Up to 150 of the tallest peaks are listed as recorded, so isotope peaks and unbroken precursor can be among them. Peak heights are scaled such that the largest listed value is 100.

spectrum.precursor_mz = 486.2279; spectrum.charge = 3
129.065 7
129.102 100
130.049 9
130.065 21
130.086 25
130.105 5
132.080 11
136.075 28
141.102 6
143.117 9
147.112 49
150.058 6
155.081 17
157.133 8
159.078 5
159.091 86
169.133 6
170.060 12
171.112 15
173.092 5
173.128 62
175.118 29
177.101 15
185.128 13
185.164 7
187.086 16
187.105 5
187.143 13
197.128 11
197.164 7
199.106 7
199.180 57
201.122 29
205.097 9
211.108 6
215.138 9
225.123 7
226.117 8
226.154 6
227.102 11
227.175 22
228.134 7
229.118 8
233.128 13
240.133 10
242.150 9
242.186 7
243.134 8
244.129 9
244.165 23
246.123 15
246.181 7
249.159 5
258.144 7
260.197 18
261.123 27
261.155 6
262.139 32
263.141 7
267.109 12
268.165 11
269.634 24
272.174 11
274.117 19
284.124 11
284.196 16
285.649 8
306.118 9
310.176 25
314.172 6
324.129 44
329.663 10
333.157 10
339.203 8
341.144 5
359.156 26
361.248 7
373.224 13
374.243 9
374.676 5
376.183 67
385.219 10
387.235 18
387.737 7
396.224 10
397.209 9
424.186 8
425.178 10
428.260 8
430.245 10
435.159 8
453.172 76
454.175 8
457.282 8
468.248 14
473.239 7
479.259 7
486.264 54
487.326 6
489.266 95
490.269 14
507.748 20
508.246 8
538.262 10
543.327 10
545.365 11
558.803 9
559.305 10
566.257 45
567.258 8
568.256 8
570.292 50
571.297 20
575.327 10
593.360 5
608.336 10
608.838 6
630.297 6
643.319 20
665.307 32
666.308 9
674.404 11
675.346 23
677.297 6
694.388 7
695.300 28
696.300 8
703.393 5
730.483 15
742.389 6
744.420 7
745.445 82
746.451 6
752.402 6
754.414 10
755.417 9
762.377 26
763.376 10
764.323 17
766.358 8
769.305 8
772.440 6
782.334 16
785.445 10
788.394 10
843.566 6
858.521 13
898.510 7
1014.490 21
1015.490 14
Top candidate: DAHELESWINDK
Conf.: 0.99
Molecular formula: C63H93N17O23
Monoisotopic mass: 1455.6630 Da
Precursor mass error: -0.8 ppm
Matched intensity: 35%
Bonds covered: 9 of 11
Precursor neutral mass: 1455.662 Da
Residues the ladder does not order: D1-H3
Fragment ions: 129.102 = y1-H2O+, 130.086 = y1-NH3+, 147.112 = y1+, 159.078 = a2+, 159.091 = imm(W), 244.129 = y2-H2O+, 262.139 = y2+, 263.141 = y2+ 13C, 306.118 = b3-H2O+, 324.129 = b3+, 329.663 = y5-NH3++, 359.156 = y3-NH3+, 376.183 = y3+, 425.178 = a4+, 435.159 = b4-H2O+, 453.172 = b4+, 454.175 = b4+ 13C, 489.266 = y4+, 490.269 = y4+ 13C, 538.262 = a5+, 566.257 = b5+, 567.258 = b5+ 13C, 675.346 = y5+, 695.300 = b6+, 696.300 = b6+ 13C, 762.377 = y6+, 763.376 = y6+ 13C, 764.323 = b7-H2O+, 782.334 = b7+

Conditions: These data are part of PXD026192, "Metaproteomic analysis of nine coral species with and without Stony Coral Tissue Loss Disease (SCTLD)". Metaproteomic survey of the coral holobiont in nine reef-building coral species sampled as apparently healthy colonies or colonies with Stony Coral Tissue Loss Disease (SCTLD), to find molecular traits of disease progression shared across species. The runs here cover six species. Coral skeleton with tissue was lysed in 5% SDS by brushing and tip sonication, then reduced (DTT), alkylated (CAA) and trypsin-digested on micro S-traps; label-free bottom-up LC-MS/MS on an Orbitrap Fusion Lumos. Experimental condition: organism: Dichocoenia stokesii; material: coral nubbin (tissue with skeleton). Enzymatic digestion was performed using trypsin. Mass spectrometer used: Orbitrap Fusion Lumos.